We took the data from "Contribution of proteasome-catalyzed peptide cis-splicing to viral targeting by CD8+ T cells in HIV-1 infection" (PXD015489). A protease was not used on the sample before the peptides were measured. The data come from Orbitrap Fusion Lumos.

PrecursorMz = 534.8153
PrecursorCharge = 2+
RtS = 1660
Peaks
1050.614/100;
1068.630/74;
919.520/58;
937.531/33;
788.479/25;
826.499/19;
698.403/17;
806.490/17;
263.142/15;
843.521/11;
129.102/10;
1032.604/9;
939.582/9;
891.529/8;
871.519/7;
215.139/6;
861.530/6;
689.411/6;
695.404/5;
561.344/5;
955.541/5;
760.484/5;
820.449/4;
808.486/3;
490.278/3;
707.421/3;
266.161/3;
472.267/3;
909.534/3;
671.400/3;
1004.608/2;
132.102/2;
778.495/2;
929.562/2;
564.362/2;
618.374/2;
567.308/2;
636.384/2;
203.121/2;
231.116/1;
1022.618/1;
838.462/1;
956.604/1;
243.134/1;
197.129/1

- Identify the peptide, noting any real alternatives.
  1) ELKHKAVML (prob. 99%)

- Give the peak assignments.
  132.102: y1 +L | 263.142: y2 +M | 561.344: y5 +KAV | 698.403: y6 +H | 826.499: y7 +K | 939.582: y8 +L | 243.134: b2 +EL | 636.384: b5 +KHK | 707.421: b6 +A | 806.490: b7 +V | 937.531: b8 +M | 490.278: b4-H2O | 618.374: b5-H2O | 689.411: b6-H2O | 788.479: b7-H2O | 919.520: b8-H2O | 215.139: a2 | 778.495: a7 | 909.534: a8 | 1068.630: p | 203.121: VM-CO internal | 231.116: VM internal | 266.161: KH internal